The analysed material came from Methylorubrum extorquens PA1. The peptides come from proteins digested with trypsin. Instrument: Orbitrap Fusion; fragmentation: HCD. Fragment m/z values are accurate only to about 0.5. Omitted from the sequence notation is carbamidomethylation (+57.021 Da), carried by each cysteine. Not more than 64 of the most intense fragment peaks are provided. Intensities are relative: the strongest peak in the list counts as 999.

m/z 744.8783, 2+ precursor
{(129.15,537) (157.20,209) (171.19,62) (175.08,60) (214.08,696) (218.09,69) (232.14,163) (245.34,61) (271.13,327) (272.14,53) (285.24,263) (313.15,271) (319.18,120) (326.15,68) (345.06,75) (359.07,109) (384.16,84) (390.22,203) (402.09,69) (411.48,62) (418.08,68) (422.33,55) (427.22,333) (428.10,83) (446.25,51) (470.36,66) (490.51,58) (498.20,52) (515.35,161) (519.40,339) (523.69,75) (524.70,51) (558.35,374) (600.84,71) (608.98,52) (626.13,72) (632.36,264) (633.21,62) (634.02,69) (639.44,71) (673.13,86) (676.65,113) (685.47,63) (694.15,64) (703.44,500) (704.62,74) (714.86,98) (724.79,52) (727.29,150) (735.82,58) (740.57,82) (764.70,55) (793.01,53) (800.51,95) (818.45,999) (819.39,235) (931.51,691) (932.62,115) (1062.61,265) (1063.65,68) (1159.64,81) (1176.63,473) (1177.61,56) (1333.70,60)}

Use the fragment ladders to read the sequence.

Precursor record: m/z 744.8783 | charge 2+ | neutral mass 1487.742 Da.

For the y series, read from the C-terminus and start from water plus a proton (19.018):
y1 175.08: +156.06 = R
y2 232.14: +57.06 = G
y3 319.18: +87.04 = S
y4 390.22: +71.04 = A
y5 519.40: +129.18 = E
y6 632.36: +112.96 = L/I
y7 703.44: +71.08 = A
y8 818.45: +115.01 = D
y9 931.51: +113.06 = L/I
y10 1062.61: +131.10 = M
y11 1176.63: +114.02 = N
MH+ exceeds the last y ion by 312.12, corresponding to a gap consistent with R + R

b fragments, read from the N-terminus, starting with one proton (1.007):
b ion 157.20: +156.19 = a gap, perhaps R, or G + V
b ion 214.08: +56.88 = G
b ion 313.15: +99.07 = V
b ion 427.22: +114.07 = N
b ion 558.35: +131.13 = M

Together the steps give <156.19>GVNMLDALEASGR, with each open stretch written as its mass. Each L may be isoleucine.

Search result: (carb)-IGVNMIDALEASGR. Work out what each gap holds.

156.19 Da is (carb)-I, whose residues add up to 156.090.
Total: 1487.740 Da calculated, 1487.742 Da from the precursor.

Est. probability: 90%
Identified fragments: y1 at 175.08; y2 at 232.14; y3 at 319.18; y4 at 390.22; y5 at 519.40; y6 at 632.36; y7 at 703.44; y8 at 818.45; y9 at 931.51; y10 at 1062.61; y11 at 1176.63; b1 at 157.20; b2 at 214.08; b3 at 313.15; b4 at 427.22; b5 at 558.35; y7-H2O at 685.47; y8-H2O at 800.51; y11-NH3 at 1159.64; a1 at 129.15; a3 at 285.24; precursor-H2O^2+ at 735.82; b4 M+1 at 428.10; y6 M+1 at 633.21; y7 M+1 at 704.62; y8 M+1 at 819.39; y9 M+1 at 932.62; y10 M+1 at 1063.65; y11 M+1 at 1177.61